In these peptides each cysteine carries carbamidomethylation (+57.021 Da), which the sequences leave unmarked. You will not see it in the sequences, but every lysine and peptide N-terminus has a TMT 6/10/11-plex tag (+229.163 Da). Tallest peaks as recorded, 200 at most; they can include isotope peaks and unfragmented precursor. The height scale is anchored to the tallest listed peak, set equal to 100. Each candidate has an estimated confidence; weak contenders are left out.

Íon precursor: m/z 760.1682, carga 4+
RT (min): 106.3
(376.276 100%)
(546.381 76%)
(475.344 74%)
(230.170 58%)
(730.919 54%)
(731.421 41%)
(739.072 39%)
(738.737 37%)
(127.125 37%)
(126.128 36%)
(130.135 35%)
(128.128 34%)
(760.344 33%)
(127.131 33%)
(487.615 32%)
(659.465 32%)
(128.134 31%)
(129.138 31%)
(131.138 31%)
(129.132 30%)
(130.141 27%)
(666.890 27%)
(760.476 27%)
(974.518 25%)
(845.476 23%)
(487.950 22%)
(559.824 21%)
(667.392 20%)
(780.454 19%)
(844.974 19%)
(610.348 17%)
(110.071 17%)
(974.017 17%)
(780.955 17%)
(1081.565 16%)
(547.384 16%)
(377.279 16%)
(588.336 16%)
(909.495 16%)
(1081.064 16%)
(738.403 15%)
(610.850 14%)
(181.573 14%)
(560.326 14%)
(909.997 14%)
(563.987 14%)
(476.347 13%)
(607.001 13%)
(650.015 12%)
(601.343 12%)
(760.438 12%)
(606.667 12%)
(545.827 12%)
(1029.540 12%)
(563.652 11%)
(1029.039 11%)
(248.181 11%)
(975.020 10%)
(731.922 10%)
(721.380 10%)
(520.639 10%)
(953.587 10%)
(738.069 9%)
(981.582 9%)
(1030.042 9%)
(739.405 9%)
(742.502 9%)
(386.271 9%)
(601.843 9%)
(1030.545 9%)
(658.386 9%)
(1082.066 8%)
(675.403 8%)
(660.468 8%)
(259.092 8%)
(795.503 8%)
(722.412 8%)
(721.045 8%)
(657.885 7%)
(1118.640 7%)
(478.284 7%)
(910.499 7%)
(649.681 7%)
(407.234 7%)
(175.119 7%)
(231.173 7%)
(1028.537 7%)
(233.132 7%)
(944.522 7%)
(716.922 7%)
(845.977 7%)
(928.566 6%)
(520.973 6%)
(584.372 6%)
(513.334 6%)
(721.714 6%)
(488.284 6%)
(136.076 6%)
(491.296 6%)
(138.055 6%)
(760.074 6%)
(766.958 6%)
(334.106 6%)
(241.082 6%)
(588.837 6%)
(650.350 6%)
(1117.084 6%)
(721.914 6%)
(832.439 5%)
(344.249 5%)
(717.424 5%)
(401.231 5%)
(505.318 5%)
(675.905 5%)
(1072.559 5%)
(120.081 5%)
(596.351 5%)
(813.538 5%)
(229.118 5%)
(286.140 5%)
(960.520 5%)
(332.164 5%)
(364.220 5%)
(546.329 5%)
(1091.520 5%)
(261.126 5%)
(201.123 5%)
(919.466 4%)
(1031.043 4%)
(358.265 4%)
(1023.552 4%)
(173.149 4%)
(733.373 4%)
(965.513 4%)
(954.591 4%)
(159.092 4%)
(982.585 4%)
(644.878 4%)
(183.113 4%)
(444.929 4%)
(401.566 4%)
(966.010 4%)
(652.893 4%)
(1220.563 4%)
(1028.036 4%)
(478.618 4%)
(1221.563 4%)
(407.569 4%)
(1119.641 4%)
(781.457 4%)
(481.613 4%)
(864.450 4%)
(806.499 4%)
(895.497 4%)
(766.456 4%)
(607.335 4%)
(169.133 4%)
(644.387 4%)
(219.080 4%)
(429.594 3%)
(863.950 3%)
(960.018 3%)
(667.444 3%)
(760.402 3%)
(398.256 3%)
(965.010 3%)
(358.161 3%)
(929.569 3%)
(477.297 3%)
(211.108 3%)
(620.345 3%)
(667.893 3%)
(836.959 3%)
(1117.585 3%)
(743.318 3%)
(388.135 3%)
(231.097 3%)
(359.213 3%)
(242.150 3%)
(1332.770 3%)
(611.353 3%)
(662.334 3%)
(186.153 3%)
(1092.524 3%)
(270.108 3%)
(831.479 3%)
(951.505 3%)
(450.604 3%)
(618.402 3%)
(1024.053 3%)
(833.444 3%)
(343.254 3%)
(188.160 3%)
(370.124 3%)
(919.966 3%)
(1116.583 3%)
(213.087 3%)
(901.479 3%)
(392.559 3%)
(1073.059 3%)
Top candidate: RPIAQWHTLQVEEEVDAM[Oxidation]LAVK
Estimated probability: 0.99
Molecular formula: C130[13C]8H223N33[15N]2O39S; Error: -1.2 ppm; Backbone bonds with an ion: 19 of 21; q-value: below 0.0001; Precursor neutral mass: 3036.644 Da; Residues the ladder does not order: P2-A4
Fragment ions: 110.071 [H immonium] | 126.128 [reporter ion] | 127.125 [reporter ion] | 127.131 [reporter ion] | 128.128 [reporter ion] | 128.134 [reporter ion] | 129.132 [reporter ion] | 129.138 [reporter ion] | 130.135 [reporter ion] | 130.141 [reporter ion] | 131.138 [reporter ion] | 159.092 [W immonium] | 201.123 [internal VE-CO] | 211.108 [internal VE-H2O] | 219.080 [internal AM[Oxidation]] | 229.118 [internal VE] | 230.170 [intact tag] | 231.097 [internal EE-CO] | 231.173 [intact tag isotope] | 233.132 [internal M[Oxidation]L-CO] | 241.082 [internal EE-H2O] | 242.150 [internal LQ] | 259.092 [internal EE] | 261.126 [internal M[Oxidation]L] | 286.140 [internal VDA] | 332.164 [internal AM[Oxidation]L] | 334.106 [internal DAM[Oxidation]] | 358.161 [internal VEE] | 358.265 [y1-H2O] | 370.124 [internal EEE-H2O] | 376.276 [y1] | 377.279 [y1 isotope] | 386.271 [b1] | 388.135 [internal EEE] | 398.256 [b5++] | 407.234 [b8+++] | 407.569 [b8+++ isotope] | 444.929 [b9+++] | 475.344 [y2] | 476.347 [y2 isotope] | 487.615 [b10+++] | 487.950 [b10+++ isotope] | 488.284 [b10+++ 2nd isotope] | 491.296 [b6++] | 520.639 [b11+++] | 520.973 [b11+++ isotope] | 546.381 [y3] | 547.384 [y3 isotope] | 559.824 [b7++] | 560.326 [b7++ isotope] | 563.652 [b12+++] | 563.987 [b12+++ isotope] | 601.343 [b8-H2O++] | 601.843 [b8-H2O++ isotope] | 606.667 [b13+++] | 607.001 [b13+++ isotope] | 607.335 [b13+++ 2nd isotope] | 610.348 [b8++] | 610.850 [b8++ isotope] | 611.353 [b8++ 2nd isotope] | 649.681 [b14+++] | 650.015 [b14+++ isotope] | 650.350 [b14+++ 2nd isotope] | 657.885 [b9-H2O++] | 658.386 [b9-H2O++ isotope] | 659.465 [y4] | 660.468 [y4 isotope] | 666.890 [b9++] | 667.392 [b9++ isotope] | 667.444 [b4] | 667.893 [b9++ 2nd isotope] | 721.045 [b16+++] | 721.380 [b16+++ isotope] | 721.714 [b16+++ 2nd isotope] | 721.914 [b10-H2O++] | 722.412 [b10-NH3++] | 730.919 [b10++] | 731.421 [b10++ isotope] | 731.922 [b10++ 2nd isotope] | 733.373 [internal PIAQWH] | 742.502 [y5-CH4SO] | 780.454 [b11++] | 780.955 [b11++ isotope] | 781.457 [b11++ 2nd isotope] | 795.503 [b5] | 806.499 [y5] | 813.538 [y6-CH4SO] | 844.974 [b12++] | 845.476 [b12++ isotope] | 845.977 [b12++ 2nd isotope] | 901.479 [y14-NH3++] | 909.495 [b13++] | 909.997 [b13++ isotope] | 910.499 [b13++ 2nd isotope] | 928.566 [y7-CH4SO] | 929.569 [y7-CH4SO isotope] | 951.505 [y15-H2O++] | 953.587 [a6] | 954.591 [a6 isotope] | 960.520 [y15++] | 965.010 [b14-H2O++] | 965.513 [b14-H2O++ isotope] | 966.010 [b14-H2O++ 2nd isotope] | 974.017 [b14++] | 974.518 [b14++ isotope] | 975.020 [b14++ 2nd isotope] | 981.582 [b6] | 982.585 [b6 isotope] | 1023.552 [b15++] | 1024.053 [b15++ isotope] | 1029.039 [y16++] | 1029.540 [y16++ isotope] | 1030.042 [y16++ 2nd isotope] | 1030.545 [y16++ 3rd isotope] | 1072.559 [b16-NH3++] | 1073.059 [b16-NH3++ isotope] | 1081.064 [b16++] | 1081.565 [b16++ isotope] | 1082.066 [b16++ 2nd isotope] | 1116.583 [b17++] | 1117.084 [b17++ isotope] | 1117.585 [b17++ 2nd isotope] | 1118.640 [b7] | 1119.641 [b7 isotope] | 1332.770 [b9]

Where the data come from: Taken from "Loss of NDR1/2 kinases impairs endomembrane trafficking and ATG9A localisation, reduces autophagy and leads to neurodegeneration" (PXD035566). Sampled organism(s): Mus musculus. Recorded for this sample: strain: C57BL/6J background; material: hippocampus; time: postnatal day 20; extract: total proteome (phospho-enrichment flow-through), high-pH reversed-phase fraction; tmt mix: 5 control and 5 Ndr1/2 double knockout hippocampi; fraction: high-pH fraction 4. Protease used: trypsin. Spectra were acquired by HCD fragmentation; the instrument was Orbitrap Eclipse.